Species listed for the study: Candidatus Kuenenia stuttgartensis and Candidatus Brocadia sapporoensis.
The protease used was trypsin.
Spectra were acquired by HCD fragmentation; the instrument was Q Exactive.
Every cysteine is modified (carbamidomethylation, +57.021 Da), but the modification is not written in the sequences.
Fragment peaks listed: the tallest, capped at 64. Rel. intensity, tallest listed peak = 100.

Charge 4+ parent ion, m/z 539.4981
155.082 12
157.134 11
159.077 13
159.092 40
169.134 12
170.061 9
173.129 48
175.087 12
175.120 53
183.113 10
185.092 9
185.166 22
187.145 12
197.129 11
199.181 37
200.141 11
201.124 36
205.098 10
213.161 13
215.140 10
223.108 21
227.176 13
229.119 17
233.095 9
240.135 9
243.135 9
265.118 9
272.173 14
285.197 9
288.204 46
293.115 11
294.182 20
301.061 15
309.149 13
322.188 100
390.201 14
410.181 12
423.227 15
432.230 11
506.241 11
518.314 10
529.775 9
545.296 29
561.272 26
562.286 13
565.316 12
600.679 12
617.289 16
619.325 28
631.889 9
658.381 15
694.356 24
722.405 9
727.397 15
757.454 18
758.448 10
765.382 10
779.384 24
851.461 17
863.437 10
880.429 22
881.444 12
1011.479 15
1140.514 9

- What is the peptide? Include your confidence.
  #1 KMTAEFGSYEMWEKDFR (confident)

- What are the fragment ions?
  175.120 y1, 322.188 y2, 565.316 y4, 694.356 y5, 880.429 y6, 1011.479 y7, 506.241 y7^2, 1140.514 y8, 432.230 b4, 561.272 b5, 159.092 imm. W

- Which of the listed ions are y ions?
  y1, y2, y4, y5, y6, y7 and y8.

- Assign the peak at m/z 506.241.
  m/z: 506.241 | Ion: y7^2 | Description: the last 7 residues (MWEKDFR), charge 2+

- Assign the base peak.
  m/z 322.188, ion y2, the last 2 residues (FR), charge 1+.